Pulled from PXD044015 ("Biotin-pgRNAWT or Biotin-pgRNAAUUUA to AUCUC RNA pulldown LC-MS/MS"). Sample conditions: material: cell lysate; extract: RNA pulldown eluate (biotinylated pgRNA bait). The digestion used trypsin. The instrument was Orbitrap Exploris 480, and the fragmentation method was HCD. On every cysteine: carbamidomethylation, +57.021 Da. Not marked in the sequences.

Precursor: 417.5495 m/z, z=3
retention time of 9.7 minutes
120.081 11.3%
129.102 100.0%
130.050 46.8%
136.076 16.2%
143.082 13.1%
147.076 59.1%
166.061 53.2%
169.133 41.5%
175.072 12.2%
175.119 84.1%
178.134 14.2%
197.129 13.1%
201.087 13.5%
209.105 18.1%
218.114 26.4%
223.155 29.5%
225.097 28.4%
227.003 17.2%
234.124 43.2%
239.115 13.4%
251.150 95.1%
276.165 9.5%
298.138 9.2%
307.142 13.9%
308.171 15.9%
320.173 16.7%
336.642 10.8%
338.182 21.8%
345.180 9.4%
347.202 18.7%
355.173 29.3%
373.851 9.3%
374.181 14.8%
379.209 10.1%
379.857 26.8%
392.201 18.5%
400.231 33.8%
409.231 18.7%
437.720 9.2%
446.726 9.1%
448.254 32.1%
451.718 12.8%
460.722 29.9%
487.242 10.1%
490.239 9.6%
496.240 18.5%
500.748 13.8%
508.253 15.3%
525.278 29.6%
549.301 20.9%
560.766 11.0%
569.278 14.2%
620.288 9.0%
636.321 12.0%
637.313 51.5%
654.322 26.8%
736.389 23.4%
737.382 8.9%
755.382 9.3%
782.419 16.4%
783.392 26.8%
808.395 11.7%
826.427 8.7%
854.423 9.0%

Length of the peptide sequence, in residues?
11 amino acid residues.

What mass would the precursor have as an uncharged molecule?
1249.627 Da, i.e. (m/z − 1.00728) × 3.

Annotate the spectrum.
mz,ion
147.076,y(1)+ +Q
218.114,y(2)+ +A
355.173,y(3)+ +H
525.278,y(5)+ +GI
654.322,y(6)+ +E
782.419,y(7)+ +K
500.748,y(9)++ +SM
569.278,y(10)++ +H
379.857,y(10)+++
251.150,b(2)+ +LH
338.182,b(3)+ +S
130.050,y(1)-NH3+
201.087,y(2)-NH3+
508.253,y(5)-NH3+
560.766,y(10)-NH3++
320.173,b(3)-H2O+
223.155,a(2)+
308.171,int(GIH)
379.209,int(GIHA)

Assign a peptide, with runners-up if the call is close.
{"LHSMKEGIHAQ": "99%"}